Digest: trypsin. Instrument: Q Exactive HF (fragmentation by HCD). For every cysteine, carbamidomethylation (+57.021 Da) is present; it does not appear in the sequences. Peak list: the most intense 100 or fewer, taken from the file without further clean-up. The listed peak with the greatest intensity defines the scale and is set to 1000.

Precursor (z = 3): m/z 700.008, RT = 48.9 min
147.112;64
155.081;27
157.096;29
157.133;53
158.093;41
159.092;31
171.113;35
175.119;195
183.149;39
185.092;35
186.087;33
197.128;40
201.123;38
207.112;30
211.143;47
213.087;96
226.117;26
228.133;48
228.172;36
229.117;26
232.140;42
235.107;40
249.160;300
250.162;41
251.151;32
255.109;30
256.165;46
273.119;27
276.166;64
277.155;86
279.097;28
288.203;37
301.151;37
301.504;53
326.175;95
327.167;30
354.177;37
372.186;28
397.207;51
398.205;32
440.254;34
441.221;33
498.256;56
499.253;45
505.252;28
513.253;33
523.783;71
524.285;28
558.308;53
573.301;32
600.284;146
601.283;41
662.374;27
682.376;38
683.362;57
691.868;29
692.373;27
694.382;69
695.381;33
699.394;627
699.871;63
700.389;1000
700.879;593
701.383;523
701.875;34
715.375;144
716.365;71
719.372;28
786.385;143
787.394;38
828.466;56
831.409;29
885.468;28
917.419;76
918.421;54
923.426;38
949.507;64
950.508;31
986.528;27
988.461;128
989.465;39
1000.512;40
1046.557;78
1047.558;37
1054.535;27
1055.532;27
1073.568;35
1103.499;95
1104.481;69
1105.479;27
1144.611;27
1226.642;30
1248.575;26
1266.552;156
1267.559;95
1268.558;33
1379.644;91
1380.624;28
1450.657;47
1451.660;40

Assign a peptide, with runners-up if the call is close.
LYAGSGVALYDAMSVSSGHGR
Posterior probability: 0.99

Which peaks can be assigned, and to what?
m/z 158.09: y(1)-NH3
m/z 175.12: y(1)
m/z 228.13: internal GVA
m/z 232.14: y(2)
m/z 249.16: a(2)
m/z 250.16: a(2) iso1
m/z 273.12: internal AGSG
m/z 277.16: b(2)
m/z 301.15: internal GSGV
m/z 513.25: y(5)
m/z 600.28: y(6)
m/z 601.28: y(6) iso1
m/z 719.37: b(8)
m/z 786.39: y(8)
m/z 787.39: y(8) iso1
m/z 917.42: y(9)
m/z 918.42: y(9) iso1
m/z 988.46: y(10)
m/z 989.47: y(10) iso1
m/z 1103.50: y(11)
m/z 1266.55: y(12)
m/z 1267.56: y(12) iso1
m/z 1268.56: y(12) iso2
m/z 1379.64: y(13)
m/z 1450.66: y(14)
m/z 1451.66: y(14) iso1

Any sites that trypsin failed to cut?
No missed sites.

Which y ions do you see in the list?
y1, y2, y5, y6, y8, y9, y10, y11, y12, y13 and y14.

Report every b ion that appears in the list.
b2 and b8.